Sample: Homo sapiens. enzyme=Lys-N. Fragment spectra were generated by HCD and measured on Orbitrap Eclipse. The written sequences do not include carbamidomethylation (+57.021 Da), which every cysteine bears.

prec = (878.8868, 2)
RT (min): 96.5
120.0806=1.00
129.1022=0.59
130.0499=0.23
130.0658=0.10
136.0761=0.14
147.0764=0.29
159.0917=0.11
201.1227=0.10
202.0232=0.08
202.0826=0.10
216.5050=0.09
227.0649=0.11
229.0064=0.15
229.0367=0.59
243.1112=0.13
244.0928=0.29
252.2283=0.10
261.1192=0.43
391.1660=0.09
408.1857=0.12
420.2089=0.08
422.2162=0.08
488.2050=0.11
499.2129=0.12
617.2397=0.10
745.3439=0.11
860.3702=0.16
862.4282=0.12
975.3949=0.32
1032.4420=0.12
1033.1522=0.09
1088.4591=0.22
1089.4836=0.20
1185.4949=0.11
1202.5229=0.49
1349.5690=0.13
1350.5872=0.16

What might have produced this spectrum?
KDASDDLDDLNFFNQ 99%

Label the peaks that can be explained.
120.0806 imm F
130.0499 y1-NH3
147.0764 y1
243.1112 y2-H2O
244.0928 y2-NH3
261.1192 y2
391.1660 y3-NH3
408.1857 y3
488.2050 b9^2+
499.2129 b5-H2O
745.3439 b7
860.3702 b8
975.3949 b9
1088.4591 b10
1185.4949 b11-NH3
1202.5229 b11
1349.5690 b12

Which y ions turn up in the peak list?
y1, y2 and y3.

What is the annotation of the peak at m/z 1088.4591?
The signal at m/z 1088.4591 corresponds to b10, namely the first 10 residues (KDASDDLDDL), charge 1+.